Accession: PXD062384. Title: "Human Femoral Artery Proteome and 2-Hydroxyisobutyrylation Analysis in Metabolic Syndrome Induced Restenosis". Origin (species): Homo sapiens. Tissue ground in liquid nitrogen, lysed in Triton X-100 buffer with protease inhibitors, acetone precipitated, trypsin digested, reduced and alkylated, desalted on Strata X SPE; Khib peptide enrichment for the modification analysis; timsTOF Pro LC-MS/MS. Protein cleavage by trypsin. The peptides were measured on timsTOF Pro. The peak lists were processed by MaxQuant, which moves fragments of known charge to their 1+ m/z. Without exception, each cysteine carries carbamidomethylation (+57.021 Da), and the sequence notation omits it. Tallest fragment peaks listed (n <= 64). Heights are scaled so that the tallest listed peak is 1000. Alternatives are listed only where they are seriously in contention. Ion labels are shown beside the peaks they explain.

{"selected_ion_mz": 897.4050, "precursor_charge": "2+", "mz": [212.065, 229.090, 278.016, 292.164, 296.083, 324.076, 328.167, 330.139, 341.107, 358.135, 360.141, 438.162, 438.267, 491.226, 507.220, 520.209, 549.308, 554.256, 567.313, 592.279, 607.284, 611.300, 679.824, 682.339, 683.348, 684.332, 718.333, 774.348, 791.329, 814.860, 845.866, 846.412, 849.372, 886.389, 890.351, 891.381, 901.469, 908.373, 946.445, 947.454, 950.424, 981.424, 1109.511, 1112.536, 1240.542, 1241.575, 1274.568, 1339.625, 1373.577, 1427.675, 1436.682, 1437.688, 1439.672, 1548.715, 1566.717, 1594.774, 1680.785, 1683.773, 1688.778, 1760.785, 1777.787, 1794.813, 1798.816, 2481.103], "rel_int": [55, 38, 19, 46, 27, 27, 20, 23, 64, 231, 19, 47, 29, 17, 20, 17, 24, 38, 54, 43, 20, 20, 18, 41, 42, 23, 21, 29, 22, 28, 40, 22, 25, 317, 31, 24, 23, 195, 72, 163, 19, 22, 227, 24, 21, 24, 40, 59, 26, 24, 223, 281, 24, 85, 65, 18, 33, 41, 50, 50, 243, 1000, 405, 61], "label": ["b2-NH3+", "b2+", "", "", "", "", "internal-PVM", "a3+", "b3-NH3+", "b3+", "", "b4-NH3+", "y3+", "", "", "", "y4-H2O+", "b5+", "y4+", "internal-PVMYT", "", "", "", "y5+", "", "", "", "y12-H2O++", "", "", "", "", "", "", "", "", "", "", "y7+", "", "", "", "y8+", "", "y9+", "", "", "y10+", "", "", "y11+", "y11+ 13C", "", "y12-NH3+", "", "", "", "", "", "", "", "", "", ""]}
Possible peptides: {"NNEPVMYTYDEYKK": "99%"}
PTMs: none; Calculated mass: 1792.7978 Da; Error: -1.3 ppm; Backbone bonds with an ion: 9 of 13; Residues whose order the peaks leave open: T8-Y9, Y12-K14